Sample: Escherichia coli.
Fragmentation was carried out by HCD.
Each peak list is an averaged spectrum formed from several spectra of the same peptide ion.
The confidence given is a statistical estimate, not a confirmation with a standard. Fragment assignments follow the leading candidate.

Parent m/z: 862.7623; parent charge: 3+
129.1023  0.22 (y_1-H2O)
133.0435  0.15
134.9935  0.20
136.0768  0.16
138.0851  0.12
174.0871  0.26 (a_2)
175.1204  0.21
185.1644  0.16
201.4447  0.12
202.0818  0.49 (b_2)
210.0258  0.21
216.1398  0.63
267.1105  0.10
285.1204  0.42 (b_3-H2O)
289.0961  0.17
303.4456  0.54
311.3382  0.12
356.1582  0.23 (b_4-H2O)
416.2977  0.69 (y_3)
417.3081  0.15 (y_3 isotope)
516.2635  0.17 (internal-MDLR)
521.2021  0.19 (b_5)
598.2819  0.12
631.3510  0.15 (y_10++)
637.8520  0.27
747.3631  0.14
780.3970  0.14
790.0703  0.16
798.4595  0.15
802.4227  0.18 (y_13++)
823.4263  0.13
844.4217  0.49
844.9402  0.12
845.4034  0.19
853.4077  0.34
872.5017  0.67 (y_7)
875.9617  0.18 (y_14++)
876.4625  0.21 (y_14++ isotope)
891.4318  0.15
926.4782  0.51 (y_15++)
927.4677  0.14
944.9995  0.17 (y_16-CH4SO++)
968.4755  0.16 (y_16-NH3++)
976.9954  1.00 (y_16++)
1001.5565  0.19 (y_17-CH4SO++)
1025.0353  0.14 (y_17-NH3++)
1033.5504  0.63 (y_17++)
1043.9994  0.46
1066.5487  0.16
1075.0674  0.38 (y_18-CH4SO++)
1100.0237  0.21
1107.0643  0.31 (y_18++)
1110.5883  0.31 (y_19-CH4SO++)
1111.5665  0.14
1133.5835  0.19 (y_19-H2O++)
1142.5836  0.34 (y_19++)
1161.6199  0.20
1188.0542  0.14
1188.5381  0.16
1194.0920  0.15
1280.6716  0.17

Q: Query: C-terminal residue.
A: Lysine, i.e. K.

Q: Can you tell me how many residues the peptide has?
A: Peptide length = 22 residues.

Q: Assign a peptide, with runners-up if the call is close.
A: NSTAM[+15.9949]LTTFNEVNM[+15.9949]KPIMDLRK, firm

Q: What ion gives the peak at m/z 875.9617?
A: m/z 875.9617 is assigned as y_14++, that is, the last 14 residues (FNEVNMKPIMDLRK), charge 2+.

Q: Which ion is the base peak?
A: Ion: y_16++. m/z: 976.9954. Corresponds to the last 16 residues (TTFNEVNMKPIMDLRK), charge 2+.

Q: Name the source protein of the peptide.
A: Dihydrolipoyllysine-residue succinyltransferase component of 2-oxoglutarate dehydrogenase complex (sucB, P0AFG6), residues 197 to 218.